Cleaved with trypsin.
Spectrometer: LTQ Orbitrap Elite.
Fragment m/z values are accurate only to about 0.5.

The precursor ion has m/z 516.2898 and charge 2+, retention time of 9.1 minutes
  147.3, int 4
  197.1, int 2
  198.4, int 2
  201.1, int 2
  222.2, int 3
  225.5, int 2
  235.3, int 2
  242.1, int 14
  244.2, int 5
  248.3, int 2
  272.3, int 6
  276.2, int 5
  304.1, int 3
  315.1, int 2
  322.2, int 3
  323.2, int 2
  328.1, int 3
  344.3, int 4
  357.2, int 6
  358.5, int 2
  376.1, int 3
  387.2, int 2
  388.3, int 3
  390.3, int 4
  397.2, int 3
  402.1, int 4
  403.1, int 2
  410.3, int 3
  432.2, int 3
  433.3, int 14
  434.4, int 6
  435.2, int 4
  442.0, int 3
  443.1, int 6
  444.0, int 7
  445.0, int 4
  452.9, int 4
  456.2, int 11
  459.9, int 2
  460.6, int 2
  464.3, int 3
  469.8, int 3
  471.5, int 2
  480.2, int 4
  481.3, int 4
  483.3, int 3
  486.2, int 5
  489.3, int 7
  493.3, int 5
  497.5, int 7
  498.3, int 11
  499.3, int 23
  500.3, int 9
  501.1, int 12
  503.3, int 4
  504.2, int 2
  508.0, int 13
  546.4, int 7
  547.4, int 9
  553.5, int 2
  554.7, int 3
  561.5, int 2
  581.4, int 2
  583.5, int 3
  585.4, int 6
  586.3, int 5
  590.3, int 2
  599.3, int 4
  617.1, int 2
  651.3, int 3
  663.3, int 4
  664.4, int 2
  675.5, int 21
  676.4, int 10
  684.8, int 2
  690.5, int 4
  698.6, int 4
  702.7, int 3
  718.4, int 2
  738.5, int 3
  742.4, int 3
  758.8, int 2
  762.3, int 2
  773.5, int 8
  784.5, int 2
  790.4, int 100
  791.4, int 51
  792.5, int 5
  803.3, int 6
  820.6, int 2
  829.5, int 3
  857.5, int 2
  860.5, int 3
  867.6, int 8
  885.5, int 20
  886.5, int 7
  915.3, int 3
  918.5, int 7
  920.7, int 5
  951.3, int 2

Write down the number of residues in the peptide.
Residue count: 9.

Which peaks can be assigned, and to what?
248.3 y(2) | 433.3 y(4) | 546.4 y(5) | 675.5 y(6) | 790.4 y(7) | 918.5 y(8) | 242.1 b(2) | 357.2 b(3) | 486.2 b(4) | 599.3 b(5) | 784.5 b(7) | 885.5 b(8) | 344.3 y(3)-H2O | 773.5 y(7)-NH3 | 581.4 b(5)-H2O | 676.4 y(6) iso1 | 791.4 y(7) iso1 | 886.5 b(8) iso1

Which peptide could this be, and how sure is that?
LKDELANTK
Assignment confidence: 0.99

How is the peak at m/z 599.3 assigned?
For m/z 599.3, the assignment is b(5): the first 5 residues (LKDEL), charge 1+.